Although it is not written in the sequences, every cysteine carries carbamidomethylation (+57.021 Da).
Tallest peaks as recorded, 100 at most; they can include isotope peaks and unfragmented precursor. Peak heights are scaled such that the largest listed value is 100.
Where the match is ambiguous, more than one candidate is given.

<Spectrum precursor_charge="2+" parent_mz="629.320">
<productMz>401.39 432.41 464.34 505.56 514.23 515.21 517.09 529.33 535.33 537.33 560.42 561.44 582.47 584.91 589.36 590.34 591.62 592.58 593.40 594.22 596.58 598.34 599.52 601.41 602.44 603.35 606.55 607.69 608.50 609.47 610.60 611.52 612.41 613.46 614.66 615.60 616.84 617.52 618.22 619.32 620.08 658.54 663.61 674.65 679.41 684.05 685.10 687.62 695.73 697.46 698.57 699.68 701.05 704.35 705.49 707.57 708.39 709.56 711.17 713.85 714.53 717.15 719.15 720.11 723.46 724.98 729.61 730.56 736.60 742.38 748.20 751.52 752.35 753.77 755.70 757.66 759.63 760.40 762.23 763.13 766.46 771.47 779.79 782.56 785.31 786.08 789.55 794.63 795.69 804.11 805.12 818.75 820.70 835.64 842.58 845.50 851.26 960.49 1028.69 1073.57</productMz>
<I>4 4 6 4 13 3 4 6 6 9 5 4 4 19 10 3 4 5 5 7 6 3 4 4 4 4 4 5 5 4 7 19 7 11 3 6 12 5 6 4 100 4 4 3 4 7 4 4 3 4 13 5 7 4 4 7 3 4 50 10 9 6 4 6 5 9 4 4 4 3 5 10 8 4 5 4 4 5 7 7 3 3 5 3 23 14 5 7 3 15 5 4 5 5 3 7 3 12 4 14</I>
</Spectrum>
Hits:
1. ALLDFYASTEK	almost certain
Modifications: none
Chemical formula: C58H88N12O19
Theoretical neutral mass: 1256.6289 Da
Matched intensity: 27%
Backbone bonds with an ion: 6 of 10
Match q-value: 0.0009
Order taken from the database: A1-L2, S8-K11
What each peak is: 464.34 y4, 535.33 y5, 537.33 y9^2, 560.42 b5, 584.91 y10-H2O^2, 620.08 parent-H2O^2, 698.57 y6, 699.68 y6 M+1, 723.46 b6, 845.50 y7, 960.49 y8, 1073.57 y9

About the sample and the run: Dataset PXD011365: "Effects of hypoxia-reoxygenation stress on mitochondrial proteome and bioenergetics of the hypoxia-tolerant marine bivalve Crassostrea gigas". The specimen is from Magallana gigas. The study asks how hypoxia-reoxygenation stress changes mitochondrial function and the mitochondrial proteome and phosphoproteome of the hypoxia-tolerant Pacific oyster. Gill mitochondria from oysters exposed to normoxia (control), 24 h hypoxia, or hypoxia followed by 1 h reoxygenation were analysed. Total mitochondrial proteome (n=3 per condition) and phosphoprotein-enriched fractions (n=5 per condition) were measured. Sample conditions: material: gill mitochondria; extract: phosphoprotein-enriched mitochondrial proteins. Peptides were produced with trypsin as the protease. Fragments were measured at unit resolution, so match them within 0.5 m/z.